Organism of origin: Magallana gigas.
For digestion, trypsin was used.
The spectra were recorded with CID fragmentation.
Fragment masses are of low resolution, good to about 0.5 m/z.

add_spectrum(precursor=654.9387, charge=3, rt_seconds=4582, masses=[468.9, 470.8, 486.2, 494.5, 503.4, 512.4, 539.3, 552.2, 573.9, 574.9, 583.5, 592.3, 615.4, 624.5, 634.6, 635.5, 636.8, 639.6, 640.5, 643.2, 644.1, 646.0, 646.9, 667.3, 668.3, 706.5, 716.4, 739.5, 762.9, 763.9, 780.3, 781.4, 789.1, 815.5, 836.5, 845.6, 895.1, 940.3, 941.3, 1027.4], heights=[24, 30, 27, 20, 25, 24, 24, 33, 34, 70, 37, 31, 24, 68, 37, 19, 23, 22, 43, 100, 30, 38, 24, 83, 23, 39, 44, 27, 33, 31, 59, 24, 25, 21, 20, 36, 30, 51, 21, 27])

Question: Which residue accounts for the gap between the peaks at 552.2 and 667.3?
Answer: The gap amounts to 115.1; the matching residue is aspartate (D) at residue mass 115.0.

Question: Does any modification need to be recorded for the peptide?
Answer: Yes, list carbamidomethylation on C10.

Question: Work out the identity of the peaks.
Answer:
468.9  b8(2+)
470.8  y7(2+)
503.4  b9-18(2+)
512.4  b9(2+)
552.2  y4
592.3  b10(2+)
667.3  y5
668.3  y5 13C
706.5  b12(2+)
762.9  y13(2+)
780.3  y6
781.4  y6 13C
895.1  b15(2+)
940.3  y7
941.3  y7 13C
1027.4  y8

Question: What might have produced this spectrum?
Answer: WDHPGQNTSC[Carbamidomethyl]LDDFDR (99%)

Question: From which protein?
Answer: cAMP-dependent protein kinase (A0A8W8JS02), residues 52 to 67 (other genes whose proteins hold it: 2).

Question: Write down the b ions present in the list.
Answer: b8, b9, b10, b12 and b15.

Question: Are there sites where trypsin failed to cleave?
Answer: Missed sites: 0.

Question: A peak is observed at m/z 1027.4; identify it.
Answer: The ion y8 accounts for m/z 1027.4: the last 8 residues (SCLDDFDR), charge 1+.